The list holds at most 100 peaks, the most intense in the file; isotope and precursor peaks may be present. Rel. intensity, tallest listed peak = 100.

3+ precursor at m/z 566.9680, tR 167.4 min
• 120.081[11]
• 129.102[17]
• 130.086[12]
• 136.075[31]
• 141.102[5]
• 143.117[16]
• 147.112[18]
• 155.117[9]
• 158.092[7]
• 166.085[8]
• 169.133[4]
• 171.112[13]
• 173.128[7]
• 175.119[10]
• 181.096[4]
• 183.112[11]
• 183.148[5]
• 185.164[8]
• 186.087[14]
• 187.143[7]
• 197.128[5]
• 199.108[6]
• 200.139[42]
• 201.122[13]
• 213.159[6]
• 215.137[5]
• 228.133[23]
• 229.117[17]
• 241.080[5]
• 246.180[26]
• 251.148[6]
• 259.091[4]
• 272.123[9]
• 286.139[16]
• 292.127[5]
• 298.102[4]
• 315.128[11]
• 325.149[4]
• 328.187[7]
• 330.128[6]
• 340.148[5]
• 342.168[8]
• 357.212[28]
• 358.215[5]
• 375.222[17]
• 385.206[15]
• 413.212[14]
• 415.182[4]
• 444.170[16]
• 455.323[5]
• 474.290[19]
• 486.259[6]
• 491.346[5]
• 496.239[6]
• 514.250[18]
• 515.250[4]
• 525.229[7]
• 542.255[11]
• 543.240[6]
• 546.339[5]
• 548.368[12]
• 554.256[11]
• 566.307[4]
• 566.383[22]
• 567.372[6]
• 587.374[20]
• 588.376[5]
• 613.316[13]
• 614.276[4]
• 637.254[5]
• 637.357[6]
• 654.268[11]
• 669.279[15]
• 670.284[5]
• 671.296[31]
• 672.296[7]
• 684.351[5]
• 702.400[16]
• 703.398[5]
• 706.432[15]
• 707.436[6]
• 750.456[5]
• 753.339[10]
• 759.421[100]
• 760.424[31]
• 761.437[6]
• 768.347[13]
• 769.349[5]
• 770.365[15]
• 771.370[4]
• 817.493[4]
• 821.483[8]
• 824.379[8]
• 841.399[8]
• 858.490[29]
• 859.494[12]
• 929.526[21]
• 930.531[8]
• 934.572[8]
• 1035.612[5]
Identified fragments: 147.112 [y1 +K]; 246.180 [y2 +V]; 375.222 [y3 +E]; 474.290 [y4 +V]; 587.374 [y5 +L]; 702.400 [y6 +D]; 759.421 [y7 +G]; 858.490 [y8 +V]; 929.526 [y9 +A]; 228.133 [b2 +NI]; 413.212 [b4 +NA]; 542.255 [b5 +E]; 671.296 [b6 +E]; 770.365 [b7 +V]; 841.399 [b8 +A]; 129.102 [y1-18]; 130.086 [y1-17]; 357.212 [y3-18]; 325.149 [b3-17]; 525.229 [b5-17]; 654.268 [b6-17]; 753.339 [b7-17]; 824.379 [b8-17]; 200.139 [a2]; 143.117 [VA-28 internal]; 158.092 [NA-28 internal]; 171.112 [VA internal]; 185.164 [LV-28 internal]; 186.087 [NA internal]; 201.122 [EV-28 internal]; 213.159 [LV internal]; 229.117 [EV internal]; 241.080 [EE-18 internal]; 259.091 [EE internal]; 272.123 [VGD internal]; 286.139 [GDL internal]; 315.128 [NAE internal]; 328.187 [DLV internal]; 330.128 [AEE internal]; 385.206 [VGDL internal]; 444.170 [NAEE internal]; 358.215 [y3-18+i]; 588.376 [y5+i]; 672.296 [b6+i]; 703.398 [y6+i]; 760.424 [y7+i]; 771.370 [b7+i]; 859.494 [y8+i]; 930.531 [y9+i]
Proposed peptide: NINAEEVAVGDLVEVK (99%)
PTMs: none
Formula: C73H123N19O27
Theoretical neutral mass: 1697.8836 Da
Precursor error: -0.8 ppm
Intensity explained: 66%
Bond coverage: 13 of 15
Protein: Sodium/potassium-transporting ATPase subunit alpha (atp1a1a.1, Q9DGL6)
Measured neutral mass: 1697.882 Da
Stretches of unproven order: N1-I2, N3-A4
Apparently also in the isolation window: IHPVVLASIVDSYER (3+, m/z 566.65): 175.119 [y1]; 251.148 [b2]; 546.339 [b5]; 554.256 [y4]; 669.279 [y5]; 768.347 [y6]; 817.493 [b8]

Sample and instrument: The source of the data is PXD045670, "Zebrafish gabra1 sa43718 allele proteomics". Derived from Danio rerio. Conditions of this sample: material: whole brain homogenate. For digestion, trypsin was used. The mass spectrometer used for acquisition was Q Exactive.